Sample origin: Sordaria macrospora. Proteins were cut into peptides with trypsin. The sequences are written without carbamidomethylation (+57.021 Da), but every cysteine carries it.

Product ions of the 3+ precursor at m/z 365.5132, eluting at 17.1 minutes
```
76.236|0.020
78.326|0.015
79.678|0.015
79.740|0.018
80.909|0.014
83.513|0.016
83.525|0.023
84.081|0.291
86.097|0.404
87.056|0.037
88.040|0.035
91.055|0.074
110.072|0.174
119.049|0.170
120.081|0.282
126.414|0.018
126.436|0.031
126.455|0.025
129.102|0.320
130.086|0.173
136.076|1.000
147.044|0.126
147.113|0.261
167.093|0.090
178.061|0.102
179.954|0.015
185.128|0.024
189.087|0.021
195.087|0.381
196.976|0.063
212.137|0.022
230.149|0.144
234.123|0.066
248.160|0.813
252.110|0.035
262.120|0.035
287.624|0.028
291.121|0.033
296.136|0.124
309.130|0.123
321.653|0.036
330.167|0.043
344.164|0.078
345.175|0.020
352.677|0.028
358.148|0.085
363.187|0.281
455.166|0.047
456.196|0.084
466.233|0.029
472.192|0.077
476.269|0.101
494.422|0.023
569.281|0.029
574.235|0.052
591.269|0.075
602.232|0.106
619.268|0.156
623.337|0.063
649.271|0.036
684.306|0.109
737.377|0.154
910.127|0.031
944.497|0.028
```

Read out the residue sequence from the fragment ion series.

From precursor m/z 365.5132 and charge 3+, the neutral mass comes to 1093.518 Da.

y fragments, read from the C-terminus, starting with one water and one proton (19.018):
y1 147.113: +128.095 = K
y2 248.160: +101.047 = T
y3 363.187: +115.027 = D
y4 476.269: +113.082 = L/I
y5 623.337: +147.068 = F
y6 737.377: +114.040 = N
What is left from the last y ion to MH+: 357.15 = an unread stretch

The b series is read from the N-terminus and starts from a proton (1.007):
b(n) 358.148: +357.141 = an unread stretch
b(n) 472.192: +114.044 = N
b(n) 619.268: +147.076 = F

These steps get as far as {357.141}NFLDTK, leaving the gaps open. L stands for leucine or isoleucine, which have the same mass.

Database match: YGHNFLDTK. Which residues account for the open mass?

YGH accounts for the 357.141 gap (calc. 357.144).
Calculated mass 1093.519 Da; observed 1093.518 Da.

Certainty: 99%
Interpreted peaks: K-NH3 immonium at 84.081 | L/I immonium at 86.097 | N immonium at 87.056 | D immonium at 88.040 | H immonium at 110.072 | F immonium at 120.081 | y1-H2O at 129.102 | y1-NH3 at 130.086 | Y immonium at 136.076 | y1 at 147.113 | GH-CO internal at 167.093 | GH internal at 195.087 | y2-H2O at 230.149 | NF-CO internal at 234.123 | y2 at 248.160 | HN internal at 252.110 | NF internal at 262.120 | GHN internal at 309.130 | LDT internal at 330.167 | y3-H2O at 345.175 | b3 at 358.148 | y3 at 363.187 | b4-NH3 at 455.166 | GHNF internal at 456.196 | y8(2+) at 466.233 | b4 at 472.192 | y4 at 476.269 | a5 at 591.269 | b5-NH3 at 602.232 | b5 at 619.268 | y5 at 623.337 | y6 at 737.377